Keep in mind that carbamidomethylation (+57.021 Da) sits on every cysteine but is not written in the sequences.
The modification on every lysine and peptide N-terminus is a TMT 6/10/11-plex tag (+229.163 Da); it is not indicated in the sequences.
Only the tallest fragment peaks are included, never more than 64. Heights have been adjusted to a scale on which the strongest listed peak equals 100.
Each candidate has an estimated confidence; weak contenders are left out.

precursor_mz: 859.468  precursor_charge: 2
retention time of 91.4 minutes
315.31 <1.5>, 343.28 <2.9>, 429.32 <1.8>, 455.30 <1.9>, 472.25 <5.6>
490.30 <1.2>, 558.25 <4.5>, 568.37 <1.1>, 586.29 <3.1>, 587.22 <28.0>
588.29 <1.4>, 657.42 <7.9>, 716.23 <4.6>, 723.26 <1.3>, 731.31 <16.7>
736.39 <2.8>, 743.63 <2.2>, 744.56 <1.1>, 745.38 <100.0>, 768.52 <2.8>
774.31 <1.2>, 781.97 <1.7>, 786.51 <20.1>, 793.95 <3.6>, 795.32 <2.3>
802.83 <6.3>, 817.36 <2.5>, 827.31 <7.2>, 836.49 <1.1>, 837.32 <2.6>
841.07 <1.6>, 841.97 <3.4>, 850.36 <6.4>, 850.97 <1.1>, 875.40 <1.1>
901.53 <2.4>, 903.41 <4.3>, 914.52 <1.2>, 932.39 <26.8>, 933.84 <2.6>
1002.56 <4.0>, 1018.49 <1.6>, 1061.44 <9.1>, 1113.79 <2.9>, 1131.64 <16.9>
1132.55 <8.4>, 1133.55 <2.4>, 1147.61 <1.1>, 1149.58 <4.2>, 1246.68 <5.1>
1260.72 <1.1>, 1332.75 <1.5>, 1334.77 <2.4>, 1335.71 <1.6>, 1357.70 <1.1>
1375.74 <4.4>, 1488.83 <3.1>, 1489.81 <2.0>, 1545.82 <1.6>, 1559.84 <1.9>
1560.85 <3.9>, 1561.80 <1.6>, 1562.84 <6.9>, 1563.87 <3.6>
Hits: {"LEDETDEAKPL": "99%"}
Mods: only the fixed ones
Elemental formula: C69[13C]8H126N14[15N]2O27
Calculated monoisotopic mass: 1716.9187 Da
Share of listed intensity explained: 70%
Backbone bonds with an ion: 10 of 10
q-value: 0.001
Residues whose order the peaks leave open: none
Assigned peaks: 586.29 (y3), 657.42 (y4), 786.51 (y5), 901.53 (y6), 1002.56 (y7), 1131.64 (y8), 1246.68 (y9), 1375.74 (y10), 343.28 (b1), 472.25 (b2), 587.22 (b3), 716.23 (b4), 817.36 (b5), 932.39 (b6), 1061.44 (b7), 1132.55 (b8), 1489.81 (b9), 745.38 (b9 2+), 793.95 (b10 2+), 768.52 (y5-H2O), 850.36 (prec-H2O 2+), 588.29 (b3 13C), 1133.55 (b8 13C)

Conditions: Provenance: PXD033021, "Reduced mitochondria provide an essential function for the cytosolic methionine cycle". The sample was prepared from Paratrimastix pyriformis. Proteins were digested with trypsin. The measurements used Orbitrap Fusion as the mass spectrometer and CID for fragmentation. MS2 resolution: low (0.5 m/z tolerance).